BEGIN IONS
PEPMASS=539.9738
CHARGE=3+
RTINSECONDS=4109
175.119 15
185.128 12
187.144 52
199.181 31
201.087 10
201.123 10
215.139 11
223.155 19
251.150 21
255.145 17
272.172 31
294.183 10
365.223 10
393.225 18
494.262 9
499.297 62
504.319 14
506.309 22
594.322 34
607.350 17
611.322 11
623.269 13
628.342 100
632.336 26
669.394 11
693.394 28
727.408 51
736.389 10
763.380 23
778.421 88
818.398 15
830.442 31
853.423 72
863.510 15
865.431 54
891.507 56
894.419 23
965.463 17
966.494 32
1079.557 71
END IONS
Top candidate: AIAHITGGGLVENIPR
Estimated confidence: 0.99
Error: -0.2 ppm
Intensity explained: 50%
Bond coverage: 9 of 15
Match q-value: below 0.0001
Protein match: Phosphoribosylformylglycinamidine cyclo-ligase (g.8768, A0A1B6FPT9)
Protein positions: 180-195
Order not shown by the fragments: A1-I2, A3-H4, T6-G9, N13-I14
Fragment matches:
| m/z | ion |
|---|---|
| 175.12 | y_1 |
| 185.13 | b_2 |
| 187.14 | int IT-CO |
| 215.14 | int IT |
| 223.16 | int HI-CO |
| 251.15 | int HI |
| 255.15 | y_2-NH3 |
| 272.17 | y_2 |
| 393.23 | b_4 |
| 499.30 | y_4 |
| 506.31 | b_5 |
| 628.34 | y_5 |
| 727.41 | y_6 |
| 778.42 | b_9 |
| 863.51 | a_10 |
| 891.51 | b_10 |

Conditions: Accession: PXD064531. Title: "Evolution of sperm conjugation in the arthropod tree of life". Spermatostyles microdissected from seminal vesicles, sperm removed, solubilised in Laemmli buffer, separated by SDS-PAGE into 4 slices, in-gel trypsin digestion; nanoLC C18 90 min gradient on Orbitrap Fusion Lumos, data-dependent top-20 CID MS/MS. Experimental condition: organism: Cuerna striata; material: spermatostyles (pooled from several males); extract: SDS-PAGE gel slice, in-gel tryptic digest; fraction: gel slice 2. Proteins were proteolysed with trypsin. Source instrument: Orbitrap Fusion Lumos.